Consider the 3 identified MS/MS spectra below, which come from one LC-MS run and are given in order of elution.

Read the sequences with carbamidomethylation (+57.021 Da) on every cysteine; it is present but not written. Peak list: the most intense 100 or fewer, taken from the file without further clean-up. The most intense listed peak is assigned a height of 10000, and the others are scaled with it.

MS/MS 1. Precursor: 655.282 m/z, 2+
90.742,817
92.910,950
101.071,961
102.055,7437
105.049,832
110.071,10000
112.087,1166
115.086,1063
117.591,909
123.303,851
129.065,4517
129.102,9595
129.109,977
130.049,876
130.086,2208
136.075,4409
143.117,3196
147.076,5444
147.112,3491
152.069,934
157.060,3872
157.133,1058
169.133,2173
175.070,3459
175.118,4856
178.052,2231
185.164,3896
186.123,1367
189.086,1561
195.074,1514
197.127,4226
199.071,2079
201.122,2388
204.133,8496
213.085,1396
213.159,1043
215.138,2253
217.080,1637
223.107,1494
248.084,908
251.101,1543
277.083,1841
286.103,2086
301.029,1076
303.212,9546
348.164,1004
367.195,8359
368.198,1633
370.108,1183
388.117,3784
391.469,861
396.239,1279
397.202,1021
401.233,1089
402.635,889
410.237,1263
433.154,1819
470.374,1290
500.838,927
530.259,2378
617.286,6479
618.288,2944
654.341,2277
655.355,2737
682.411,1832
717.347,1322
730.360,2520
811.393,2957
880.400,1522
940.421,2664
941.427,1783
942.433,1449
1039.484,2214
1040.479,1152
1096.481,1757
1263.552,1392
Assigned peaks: 147.11 = y1 +K; 204.13 = y2 +G; 367.20 = y3 +Y; 530.26 = y4 +Y; 617.29 = y5 +S; 175.07 = b2 +SS; 433.15 = b4 +EE; 129.10 = y1-H2O; 130.09 = y1-NH3; 186.12 = y2-H2O; 157.06 = b2-H2O; 286.10 = b3-H2O; 147.08 = a2; 102.06 = imm E; 136.08 = imm Y; 368.20 = y3 isotope; 618.29 = y5 isotope
Leading candidate: SSEEM[Oxidation]ISYYGK
How sure: near certain
Modified residues: oxidation on M5; Calculated monoisotopic mass: 1308.5544 Da; Taxon: Nitrospira moscoviensis; Measured neutral mass: 1308.549 Da

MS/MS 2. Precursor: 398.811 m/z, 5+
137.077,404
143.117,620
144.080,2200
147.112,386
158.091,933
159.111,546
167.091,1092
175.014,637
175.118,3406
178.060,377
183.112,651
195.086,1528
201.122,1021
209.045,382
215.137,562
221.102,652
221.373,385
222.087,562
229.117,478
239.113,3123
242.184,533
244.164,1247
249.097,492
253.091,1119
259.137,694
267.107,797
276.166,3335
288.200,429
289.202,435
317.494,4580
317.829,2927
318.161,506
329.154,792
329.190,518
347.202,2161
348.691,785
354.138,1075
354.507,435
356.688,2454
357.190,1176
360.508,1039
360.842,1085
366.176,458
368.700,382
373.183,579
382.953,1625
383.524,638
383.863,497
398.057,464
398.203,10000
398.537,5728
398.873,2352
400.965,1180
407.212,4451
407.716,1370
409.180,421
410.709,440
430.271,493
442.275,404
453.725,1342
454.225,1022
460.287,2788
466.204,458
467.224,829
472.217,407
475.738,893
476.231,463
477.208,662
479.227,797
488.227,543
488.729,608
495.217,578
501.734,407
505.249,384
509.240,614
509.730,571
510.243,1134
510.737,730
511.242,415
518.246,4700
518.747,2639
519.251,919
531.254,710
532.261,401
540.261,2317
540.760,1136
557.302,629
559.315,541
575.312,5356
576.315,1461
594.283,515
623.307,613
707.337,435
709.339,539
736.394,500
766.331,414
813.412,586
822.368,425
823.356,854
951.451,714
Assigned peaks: 175.12 = y1 +R; 276.17 = y2 +T; 347.20 = y3 +A; 460.29 = y4 +I; 575.31 = y5 +D; 356.69 = y6^2+ +H; 813.41 = y7 +T; 407.21 = y7^2+; 242.18 = b2 +IK; 736.39 = b6; 368.70 = b6^2+; 158.09 = y1-NH3; 259.14 = y2-NH3; 329.19 = y3-H2O; 442.28 = y4-H2O; 557.30 = y5-H2O; 354.14 = internal THD; 366.18 = internal VEH; 409.18 = internal HVGD; 467.22 = internal ITHD; 495.22 = internal EVEH; 357.19 = y6^2+ isotope; 407.72 = y7^2+ isotope; 576.32 = y5 isotope
Leading candidate: IKEVEHVGDGITHDIATR
How sure: near certain
Modified residues: none; Calculated monoisotopic mass: 1989.0280 Da; Taxon: Nitrospira moscoviensis; Measured neutral mass: 1989.019 Da

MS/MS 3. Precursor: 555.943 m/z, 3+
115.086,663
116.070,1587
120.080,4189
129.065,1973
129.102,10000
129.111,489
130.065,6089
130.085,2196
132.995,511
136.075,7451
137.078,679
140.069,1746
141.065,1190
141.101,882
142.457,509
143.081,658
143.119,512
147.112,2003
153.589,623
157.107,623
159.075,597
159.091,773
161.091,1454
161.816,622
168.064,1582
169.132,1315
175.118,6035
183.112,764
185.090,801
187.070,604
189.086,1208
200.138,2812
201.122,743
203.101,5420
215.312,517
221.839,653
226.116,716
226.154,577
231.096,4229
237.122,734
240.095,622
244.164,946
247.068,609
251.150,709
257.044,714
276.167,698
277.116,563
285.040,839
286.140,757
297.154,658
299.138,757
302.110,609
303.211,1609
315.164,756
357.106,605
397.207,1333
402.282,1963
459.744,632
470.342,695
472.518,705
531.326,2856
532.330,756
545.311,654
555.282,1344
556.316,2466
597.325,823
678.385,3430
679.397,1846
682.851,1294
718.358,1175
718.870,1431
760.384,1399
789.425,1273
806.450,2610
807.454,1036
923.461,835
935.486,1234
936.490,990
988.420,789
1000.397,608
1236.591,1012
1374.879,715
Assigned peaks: 175.12 = y1 +R; 303.21 = y2 +K; 402.28 = y3 +V; 531.33 = y4 +E; 678.39 = y5 +F; 806.45 = y6 +Q; 935.49 = y7 +E; 1236.59 = y9 +DW; 682.85 = y10^2+ +K; 718.36 = y11^2+ +A; 231.10 = b2 +TE; 988.42 = b8; 157.11 = y1-H2O; 789.43 = y6-NH3; 459.74 = y7-NH3^2+; 203.10 = a2; 315.16 = internal AKD; 120.08 = imm F; 129.11 = imm R; 159.09 = imm W; 532.33 = y4 isotope; 807.45 = y6 isotope; 936.49 = y7 isotope
Leading candidate: TEAKDWEQFEVKR
How sure: near certain
Modified residues: none; Calculated monoisotopic mass: 1664.8158 Da; Taxon: Nitrospira moscoviensis; Measured neutral mass: 1664.807 Da

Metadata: Taxon: Nitrospira moscoviensis. Conditions of this sample: run type: fraction series; strain: M-1; genome: NZ_CP011801.1; material: cells; medium: NOB mineral salts medium with nitrite; setting: membrane bioreactor, steady state; extract: soluble protein fraction, high pH reversed-phase fractionated; fraction: high pH fraction 3. The proteins were cleaved with trypsin. Instrument = Q Exactive.